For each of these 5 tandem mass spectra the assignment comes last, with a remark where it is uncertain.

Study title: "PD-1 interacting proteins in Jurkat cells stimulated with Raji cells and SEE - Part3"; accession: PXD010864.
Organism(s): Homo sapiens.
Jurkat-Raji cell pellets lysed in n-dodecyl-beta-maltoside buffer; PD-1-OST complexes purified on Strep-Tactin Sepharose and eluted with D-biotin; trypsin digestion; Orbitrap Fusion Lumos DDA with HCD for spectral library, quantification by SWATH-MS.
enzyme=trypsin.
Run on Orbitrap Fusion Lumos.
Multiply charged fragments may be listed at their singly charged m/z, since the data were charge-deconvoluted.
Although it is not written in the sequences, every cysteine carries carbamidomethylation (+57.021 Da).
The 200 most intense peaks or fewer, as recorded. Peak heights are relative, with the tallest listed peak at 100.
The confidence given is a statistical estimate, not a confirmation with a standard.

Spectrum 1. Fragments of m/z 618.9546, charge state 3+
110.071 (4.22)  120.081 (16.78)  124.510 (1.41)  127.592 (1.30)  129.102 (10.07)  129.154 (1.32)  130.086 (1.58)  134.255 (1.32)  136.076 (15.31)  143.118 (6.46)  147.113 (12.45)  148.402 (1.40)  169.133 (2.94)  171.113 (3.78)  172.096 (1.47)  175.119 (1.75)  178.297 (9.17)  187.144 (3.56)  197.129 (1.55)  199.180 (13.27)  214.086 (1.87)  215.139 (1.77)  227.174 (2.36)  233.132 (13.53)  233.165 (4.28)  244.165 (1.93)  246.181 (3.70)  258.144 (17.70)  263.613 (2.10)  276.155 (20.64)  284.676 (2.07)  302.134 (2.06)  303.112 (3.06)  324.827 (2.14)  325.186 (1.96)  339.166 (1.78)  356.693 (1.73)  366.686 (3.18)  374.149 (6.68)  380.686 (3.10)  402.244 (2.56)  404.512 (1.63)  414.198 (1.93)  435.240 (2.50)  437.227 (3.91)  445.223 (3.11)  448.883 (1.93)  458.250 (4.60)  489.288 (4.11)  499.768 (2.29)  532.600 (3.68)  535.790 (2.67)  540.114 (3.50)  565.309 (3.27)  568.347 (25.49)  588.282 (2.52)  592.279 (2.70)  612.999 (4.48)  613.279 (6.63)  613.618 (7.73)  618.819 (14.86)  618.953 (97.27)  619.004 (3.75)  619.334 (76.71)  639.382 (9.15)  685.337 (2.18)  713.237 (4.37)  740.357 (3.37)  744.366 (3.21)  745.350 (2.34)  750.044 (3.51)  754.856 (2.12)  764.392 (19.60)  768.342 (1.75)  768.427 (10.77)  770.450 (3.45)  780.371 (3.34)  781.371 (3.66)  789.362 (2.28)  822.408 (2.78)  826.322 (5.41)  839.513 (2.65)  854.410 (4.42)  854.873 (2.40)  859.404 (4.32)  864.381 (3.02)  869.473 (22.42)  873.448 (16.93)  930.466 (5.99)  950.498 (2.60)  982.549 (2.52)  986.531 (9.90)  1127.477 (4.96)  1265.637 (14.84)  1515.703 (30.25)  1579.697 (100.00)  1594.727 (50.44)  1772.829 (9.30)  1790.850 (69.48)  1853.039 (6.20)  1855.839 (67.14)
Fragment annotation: y1 at 147.113, y2 at 276.155, y8 at 930.466, y13^2+ at 740.357, y14 at 1594.727, y15^2+ at 854.410, b6 at 713.237, b7 at 826.322, b14 at 1579.697, b15^2+ at 854.873, y1-H2O at 129.102, y1-NH3 at 130.086, y2-H2O at 258.144, y3-NH3 at 374.149, y14-NH3^2+ at 789.362, b2-CH4SO at 197.129, b14-CH4SO at 1515.703, a2 at 233.132, precursor-NH3^3+ at 613.279, precursor^3+ at 618.953, precursor-NH3^3+ M+1 at 613.618
Rank 1: M[+15.9949]LDAEDIVNTARPDEK + a sodium ion in place of a proton (+21.982 Da) (site open)
Chance of being right: 90%
Also possible: n/a
Protein: Alpha-actinin-4 (ACTN4, O43707) | Residues: 240-255 | Taxon: Homo sapiens

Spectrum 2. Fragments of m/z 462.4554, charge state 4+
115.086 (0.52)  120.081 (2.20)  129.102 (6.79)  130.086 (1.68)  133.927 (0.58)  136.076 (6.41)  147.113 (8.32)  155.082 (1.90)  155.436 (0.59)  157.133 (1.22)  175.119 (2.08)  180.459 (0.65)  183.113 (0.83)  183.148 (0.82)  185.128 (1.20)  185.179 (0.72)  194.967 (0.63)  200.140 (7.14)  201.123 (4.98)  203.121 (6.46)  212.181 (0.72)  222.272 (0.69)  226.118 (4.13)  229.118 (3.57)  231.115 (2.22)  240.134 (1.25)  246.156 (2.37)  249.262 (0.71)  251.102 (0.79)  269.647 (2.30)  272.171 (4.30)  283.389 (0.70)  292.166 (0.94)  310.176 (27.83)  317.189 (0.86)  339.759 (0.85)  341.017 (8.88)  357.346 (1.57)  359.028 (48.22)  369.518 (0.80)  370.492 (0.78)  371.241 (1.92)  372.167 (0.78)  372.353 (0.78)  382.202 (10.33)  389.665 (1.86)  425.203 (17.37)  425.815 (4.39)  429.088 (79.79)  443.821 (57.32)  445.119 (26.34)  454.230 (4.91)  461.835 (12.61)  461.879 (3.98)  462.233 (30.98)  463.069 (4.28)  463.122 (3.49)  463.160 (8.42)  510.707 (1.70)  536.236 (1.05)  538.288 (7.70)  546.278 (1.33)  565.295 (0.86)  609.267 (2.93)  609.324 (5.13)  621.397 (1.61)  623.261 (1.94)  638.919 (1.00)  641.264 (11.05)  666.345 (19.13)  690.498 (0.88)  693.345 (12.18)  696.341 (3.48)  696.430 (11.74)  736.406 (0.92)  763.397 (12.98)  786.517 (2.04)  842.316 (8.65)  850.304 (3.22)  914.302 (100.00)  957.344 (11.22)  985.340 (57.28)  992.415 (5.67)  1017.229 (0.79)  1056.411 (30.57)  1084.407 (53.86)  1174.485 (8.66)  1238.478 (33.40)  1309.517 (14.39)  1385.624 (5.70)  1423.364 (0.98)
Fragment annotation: y1 at 147.113, y2 at 310.176, y3 at 425.203, y4 at 538.288, y4^2+ at 269.647, y5 at 609.324, y6 at 666.345, y7 at 763.397, y7^2+ at 382.202, b8 at 914.302, b9 at 985.340, b10 at 1084.407, b12 at 1238.478, b13 at 1309.517, y1-H2O at 129.102, y1-NH3 at 130.086, y2-H2O at 292.166, b2-CH4SO at 155.082, b8-CH4SO at 850.304, b12-CH4SO at 1174.485, a9 at 957.344, a10 at 1056.411, int AL-CO at 157.133, int AL at 185.128, int LD-CO at 201.123, int PGA at 226.118, int LD at 229.118, int PGALD at 454.230, imm Y at 136.076
Rank 1: M[+15.9949]APYQGPDAVPGALDYK + a calcium ion in place of two protons (+37.947 Da) (site open)
Chance of being right: 90%
Also possible: n/a
Protein: Alpha-actinin-4 (ACTN4, O43707) | Residues: 883-899 | Taxon: Homo sapiens

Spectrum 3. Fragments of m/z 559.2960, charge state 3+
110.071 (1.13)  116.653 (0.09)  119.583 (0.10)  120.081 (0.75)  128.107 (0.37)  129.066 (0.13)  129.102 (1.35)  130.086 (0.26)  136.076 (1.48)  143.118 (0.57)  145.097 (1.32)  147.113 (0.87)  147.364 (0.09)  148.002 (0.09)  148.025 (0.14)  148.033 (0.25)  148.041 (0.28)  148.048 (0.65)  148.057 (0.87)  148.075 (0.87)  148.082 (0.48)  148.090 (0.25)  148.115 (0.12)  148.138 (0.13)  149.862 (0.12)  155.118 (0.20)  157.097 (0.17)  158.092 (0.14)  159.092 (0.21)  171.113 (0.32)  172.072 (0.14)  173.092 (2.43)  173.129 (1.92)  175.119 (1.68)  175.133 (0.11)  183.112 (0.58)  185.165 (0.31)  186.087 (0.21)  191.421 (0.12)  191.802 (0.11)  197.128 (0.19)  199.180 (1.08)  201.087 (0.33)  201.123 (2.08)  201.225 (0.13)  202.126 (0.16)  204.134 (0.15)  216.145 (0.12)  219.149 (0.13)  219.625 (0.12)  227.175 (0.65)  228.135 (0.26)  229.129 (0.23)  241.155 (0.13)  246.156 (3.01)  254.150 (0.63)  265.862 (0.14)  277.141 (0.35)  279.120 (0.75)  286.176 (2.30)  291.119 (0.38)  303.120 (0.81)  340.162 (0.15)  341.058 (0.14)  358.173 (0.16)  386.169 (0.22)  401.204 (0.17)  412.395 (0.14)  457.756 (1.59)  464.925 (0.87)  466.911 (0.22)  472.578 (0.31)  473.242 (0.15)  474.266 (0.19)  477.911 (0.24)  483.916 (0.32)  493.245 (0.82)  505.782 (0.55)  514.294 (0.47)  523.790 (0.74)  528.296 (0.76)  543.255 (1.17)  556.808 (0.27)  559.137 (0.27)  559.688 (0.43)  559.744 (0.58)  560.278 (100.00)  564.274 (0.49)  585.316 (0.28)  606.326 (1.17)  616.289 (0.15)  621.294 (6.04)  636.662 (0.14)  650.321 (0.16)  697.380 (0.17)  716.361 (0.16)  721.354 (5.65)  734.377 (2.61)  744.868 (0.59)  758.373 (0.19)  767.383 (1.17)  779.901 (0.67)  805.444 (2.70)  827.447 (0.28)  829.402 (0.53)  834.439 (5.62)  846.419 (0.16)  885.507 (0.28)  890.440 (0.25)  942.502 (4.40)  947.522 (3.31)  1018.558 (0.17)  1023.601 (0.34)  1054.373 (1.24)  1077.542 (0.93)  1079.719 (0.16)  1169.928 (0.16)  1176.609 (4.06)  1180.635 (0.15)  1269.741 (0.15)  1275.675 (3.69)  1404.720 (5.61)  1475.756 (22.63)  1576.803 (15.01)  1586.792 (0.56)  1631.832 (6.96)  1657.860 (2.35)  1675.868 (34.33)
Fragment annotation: none made
Rank 1: no confident match

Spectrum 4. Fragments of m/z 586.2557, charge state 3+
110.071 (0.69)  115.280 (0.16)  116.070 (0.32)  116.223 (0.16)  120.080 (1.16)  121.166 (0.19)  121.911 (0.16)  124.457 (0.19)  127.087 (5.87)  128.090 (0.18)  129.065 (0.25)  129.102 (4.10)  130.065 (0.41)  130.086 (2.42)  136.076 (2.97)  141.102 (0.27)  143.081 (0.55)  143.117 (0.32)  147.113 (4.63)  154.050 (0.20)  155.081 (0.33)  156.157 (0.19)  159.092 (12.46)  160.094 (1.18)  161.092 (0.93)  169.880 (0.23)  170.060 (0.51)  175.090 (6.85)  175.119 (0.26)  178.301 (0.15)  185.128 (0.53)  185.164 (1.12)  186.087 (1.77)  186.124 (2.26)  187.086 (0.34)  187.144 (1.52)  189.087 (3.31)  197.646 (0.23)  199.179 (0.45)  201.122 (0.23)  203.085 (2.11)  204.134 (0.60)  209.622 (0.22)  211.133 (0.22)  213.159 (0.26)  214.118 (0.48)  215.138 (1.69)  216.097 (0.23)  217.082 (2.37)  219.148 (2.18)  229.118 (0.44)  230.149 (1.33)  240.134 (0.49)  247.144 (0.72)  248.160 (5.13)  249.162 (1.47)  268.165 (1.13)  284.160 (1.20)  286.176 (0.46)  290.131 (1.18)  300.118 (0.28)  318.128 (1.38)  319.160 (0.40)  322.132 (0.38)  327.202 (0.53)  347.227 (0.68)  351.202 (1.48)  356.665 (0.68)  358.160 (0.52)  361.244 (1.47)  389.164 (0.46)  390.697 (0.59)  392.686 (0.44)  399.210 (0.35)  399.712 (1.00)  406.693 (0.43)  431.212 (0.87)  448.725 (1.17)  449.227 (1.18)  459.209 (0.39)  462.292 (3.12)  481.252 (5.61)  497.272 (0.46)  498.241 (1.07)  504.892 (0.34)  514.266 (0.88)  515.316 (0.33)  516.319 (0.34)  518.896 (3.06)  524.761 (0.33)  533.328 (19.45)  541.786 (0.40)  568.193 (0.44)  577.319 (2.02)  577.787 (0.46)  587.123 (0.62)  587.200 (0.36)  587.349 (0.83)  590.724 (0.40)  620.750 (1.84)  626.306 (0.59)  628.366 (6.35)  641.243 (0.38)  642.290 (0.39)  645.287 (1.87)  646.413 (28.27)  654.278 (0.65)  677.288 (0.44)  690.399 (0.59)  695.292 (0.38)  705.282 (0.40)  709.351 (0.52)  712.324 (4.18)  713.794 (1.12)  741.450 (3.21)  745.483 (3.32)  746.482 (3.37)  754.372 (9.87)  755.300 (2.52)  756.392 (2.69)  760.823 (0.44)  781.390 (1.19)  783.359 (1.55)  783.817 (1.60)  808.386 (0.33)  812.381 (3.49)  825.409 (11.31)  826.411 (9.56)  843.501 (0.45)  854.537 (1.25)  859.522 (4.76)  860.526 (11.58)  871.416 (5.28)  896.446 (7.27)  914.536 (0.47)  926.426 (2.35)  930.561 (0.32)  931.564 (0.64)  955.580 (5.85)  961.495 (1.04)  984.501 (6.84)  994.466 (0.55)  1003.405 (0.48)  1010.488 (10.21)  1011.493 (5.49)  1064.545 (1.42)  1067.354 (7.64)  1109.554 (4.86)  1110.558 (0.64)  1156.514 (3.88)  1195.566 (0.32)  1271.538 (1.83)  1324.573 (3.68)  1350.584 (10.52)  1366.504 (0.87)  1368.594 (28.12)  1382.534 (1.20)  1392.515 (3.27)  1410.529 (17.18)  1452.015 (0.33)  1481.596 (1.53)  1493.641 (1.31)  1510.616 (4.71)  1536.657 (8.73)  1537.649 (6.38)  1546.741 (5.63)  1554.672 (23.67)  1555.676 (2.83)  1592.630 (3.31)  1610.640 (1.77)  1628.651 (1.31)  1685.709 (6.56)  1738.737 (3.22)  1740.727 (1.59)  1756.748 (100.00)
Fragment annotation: y1 at 147.113, y2 at 248.160, y3 at 347.227, y5 at 577.319, y6 at 690.399, y10 at 1156.514, y11 at 1271.538, y12 at 1368.594, y13 at 1554.672, y13^3+ at 518.896, y14 at 1685.709, b2 at 203.085, b3 at 389.164, b9 at 1067.354, b12 at 1410.529, b14 at 1610.640, y1-H2O at 129.102, y1-NH3 at 130.086, y2-H2O at 230.149, y2-NH3^2+ at 116.070, y12-H2O at 1350.584, y13-H2O at 1536.657, b12-H2O at 1392.515, b14-H2O at 1592.630, a2 at 175.090, a12 at 1382.534, precursor at 1756.748, int TEVT at 431.212, imm W at 159.092, imm W M+1 at 160.094, y2 M+1 at 249.162, y13-H2O M+1 at 1537.649, y13 M+1 at 1555.676
Rank 1: AMWPDGQQDITEVTK with a calcium ion in place of two protons (+37.947 Da) (unlocalised)
Chance of being right: 90%
Also possible: n/a
Protein: Unconventional myosin-Ig (MYO1G, B0I1T2) | Residues: 557-571 | Taxon: Homo sapiens

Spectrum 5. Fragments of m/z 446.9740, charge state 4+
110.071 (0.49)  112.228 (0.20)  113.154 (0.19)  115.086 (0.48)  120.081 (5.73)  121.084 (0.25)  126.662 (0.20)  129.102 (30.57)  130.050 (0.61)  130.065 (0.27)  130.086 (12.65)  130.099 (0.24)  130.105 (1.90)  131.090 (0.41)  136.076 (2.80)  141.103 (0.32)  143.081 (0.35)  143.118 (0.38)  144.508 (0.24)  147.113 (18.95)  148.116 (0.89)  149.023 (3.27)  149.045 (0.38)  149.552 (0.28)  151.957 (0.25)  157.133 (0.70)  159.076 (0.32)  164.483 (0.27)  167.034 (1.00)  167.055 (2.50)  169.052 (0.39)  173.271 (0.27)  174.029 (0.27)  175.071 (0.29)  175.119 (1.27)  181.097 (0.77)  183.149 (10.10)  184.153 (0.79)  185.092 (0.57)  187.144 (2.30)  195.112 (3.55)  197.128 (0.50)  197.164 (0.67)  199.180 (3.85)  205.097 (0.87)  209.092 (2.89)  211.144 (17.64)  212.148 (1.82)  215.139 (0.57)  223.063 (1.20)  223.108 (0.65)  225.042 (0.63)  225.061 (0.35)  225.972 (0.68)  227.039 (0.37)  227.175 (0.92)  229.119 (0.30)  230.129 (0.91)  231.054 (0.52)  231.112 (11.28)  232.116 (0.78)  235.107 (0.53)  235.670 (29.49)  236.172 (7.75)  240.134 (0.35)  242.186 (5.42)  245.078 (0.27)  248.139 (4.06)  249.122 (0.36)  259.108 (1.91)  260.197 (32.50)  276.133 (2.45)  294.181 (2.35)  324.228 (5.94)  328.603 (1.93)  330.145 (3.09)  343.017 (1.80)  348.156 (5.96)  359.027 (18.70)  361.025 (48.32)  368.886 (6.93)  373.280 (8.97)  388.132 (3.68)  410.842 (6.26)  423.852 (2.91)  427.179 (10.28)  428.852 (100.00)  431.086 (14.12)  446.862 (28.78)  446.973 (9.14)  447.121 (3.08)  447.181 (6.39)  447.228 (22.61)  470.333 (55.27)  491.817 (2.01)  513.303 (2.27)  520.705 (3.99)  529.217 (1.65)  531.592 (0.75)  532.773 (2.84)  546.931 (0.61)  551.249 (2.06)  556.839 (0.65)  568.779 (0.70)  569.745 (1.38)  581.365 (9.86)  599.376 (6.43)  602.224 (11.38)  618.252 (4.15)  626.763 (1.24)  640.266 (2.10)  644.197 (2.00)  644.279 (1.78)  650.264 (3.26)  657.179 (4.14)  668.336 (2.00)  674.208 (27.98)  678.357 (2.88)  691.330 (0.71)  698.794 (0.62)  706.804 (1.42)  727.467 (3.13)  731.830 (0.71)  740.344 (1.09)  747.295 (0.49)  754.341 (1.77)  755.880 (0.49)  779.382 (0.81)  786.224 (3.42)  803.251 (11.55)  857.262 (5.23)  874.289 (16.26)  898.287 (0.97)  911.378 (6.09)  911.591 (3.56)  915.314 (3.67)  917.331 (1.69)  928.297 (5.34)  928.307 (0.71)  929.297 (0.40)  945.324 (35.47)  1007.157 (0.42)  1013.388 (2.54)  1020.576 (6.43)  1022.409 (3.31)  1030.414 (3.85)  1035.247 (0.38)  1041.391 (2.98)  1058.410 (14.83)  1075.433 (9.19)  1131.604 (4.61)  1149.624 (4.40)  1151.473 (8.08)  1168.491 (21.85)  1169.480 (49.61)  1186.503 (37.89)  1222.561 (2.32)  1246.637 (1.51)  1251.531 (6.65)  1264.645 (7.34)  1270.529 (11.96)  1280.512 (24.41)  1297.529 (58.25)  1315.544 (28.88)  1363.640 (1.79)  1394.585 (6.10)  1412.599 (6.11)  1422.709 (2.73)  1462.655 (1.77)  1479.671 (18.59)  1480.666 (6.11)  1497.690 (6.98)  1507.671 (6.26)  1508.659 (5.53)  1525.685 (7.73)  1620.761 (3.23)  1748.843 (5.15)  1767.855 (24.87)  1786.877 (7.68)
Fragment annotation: y1 at 147.113, y2 at 260.197, y3 at 373.280, y3^2+ at 187.144, y4 at 470.333, y4^2+ at 235.670, y5 at 599.376, y6 at 727.467, y8 at 911.591, y9^2+ at 491.817, y10 at 1149.624, y11 at 1264.645, y13 at 1422.709, b2 at 276.133, b7 at 803.251, b8 at 874.289, b9 at 945.324, b10 at 1058.410, b11 at 1186.503, b12 at 1315.544, b13 at 1412.599, b13^2+ at 706.804, b14 at 1525.685, y1-H2O at 129.102, y1-NH3 at 130.086, y2-H2O at 242.186, y5-H2O at 581.365, y10-H2O at 1131.604, y11-H2O at 1246.637, b2-NH3 at 259.108, b6-H2O at 618.252, b7-NH3 at 786.224, b8-NH3 at 857.262, b9-NH3 at 928.297, b10-NH3 at 1041.391, b11-H2O at 1168.491, b11-NH3 at 1169.480, b12-H2O at 1297.529, b13-H2O at 1394.585, b14-H2O at 1507.671, b14-H2O^2+ at 754.341, b15-H2O at 1620.761, a2 at 248.139, a9 at 917.331, a10 at 1030.414, a14 at 1497.690, precursor^4+ at 446.973, int AA-CO at 115.086, int AA at 143.081, int SA at 159.076, int SS at 175.071, int PI-CO at 183.149, int II-CO at 199.180, int PI at 211.144, int II at 227.175, int FS at 235.107, int PII at 324.228, imm F at 120.081, imm F M+1 at 121.084, y1-NH3 M+1 at 131.090, y1 M+1 at 148.116, int PI-CO M+1 at 184.153, int PI M+1 at 212.148, y4^2+ M+1 at 236.172, b9-NH3 M+1 at 929.297
Rank 1: QFSSADEAALKEPIIK, carrying a calcium ion in place of two protons (+37.947 Da) at an undetermined site
Chance of being right: 90%
Also possible: n/a
Protein: Methylcrotonoyl-CoA carboxylase beta chain, mitochondrial (MCCC2, Q9HCC0) | Residues: 496-511 | Taxon: Homo sapiens